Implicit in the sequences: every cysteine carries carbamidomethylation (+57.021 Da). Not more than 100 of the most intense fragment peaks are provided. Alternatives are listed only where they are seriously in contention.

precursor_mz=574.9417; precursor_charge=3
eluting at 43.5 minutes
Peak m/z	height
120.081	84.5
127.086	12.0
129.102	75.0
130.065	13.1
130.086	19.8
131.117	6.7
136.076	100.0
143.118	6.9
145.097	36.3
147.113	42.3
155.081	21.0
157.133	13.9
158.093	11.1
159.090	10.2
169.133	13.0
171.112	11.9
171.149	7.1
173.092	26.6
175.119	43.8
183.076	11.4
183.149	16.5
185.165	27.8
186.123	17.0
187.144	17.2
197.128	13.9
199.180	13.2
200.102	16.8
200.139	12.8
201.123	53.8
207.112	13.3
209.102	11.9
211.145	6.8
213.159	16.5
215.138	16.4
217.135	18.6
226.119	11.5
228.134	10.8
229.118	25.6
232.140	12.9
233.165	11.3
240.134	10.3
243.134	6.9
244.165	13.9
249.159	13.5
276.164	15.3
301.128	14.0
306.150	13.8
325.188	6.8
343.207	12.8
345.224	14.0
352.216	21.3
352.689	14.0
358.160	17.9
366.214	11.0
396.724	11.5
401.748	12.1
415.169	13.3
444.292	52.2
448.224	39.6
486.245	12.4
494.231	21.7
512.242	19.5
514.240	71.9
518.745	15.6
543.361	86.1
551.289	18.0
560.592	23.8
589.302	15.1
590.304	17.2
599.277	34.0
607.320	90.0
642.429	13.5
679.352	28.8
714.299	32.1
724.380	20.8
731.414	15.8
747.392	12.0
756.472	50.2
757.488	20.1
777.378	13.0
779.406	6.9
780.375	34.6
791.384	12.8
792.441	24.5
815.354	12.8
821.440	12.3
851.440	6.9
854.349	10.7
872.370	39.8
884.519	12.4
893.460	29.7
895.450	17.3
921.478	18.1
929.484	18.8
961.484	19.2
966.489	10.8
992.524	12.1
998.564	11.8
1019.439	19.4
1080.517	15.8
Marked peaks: 175.119 is y1 +R, 512.242 is y4 +SYS, 599.277 is y5 +S, 714.299 is y6 +D, 815.354 is y7 +T, 872.370 is y8 +G, 1019.439 is y9 +F, 209.102 is b2 +AH, 494.231 is b5 +GID, 607.320 is b6 +L, 352.689 is b7++ +P, 851.440 is b8 +F, 158.093 is y1-NH3, 854.349 is y8-H2O, 589.302 is b6-H2O, 120.081 is imm F, 136.076 is imm Y
Peptide: AHGIDLPFGTDSSYSR (99%)
Modifications: none
Backbone bonds with an ion: 10 of 15
Neutral mass: 1721.803 Da

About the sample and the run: The protease used was trypsin.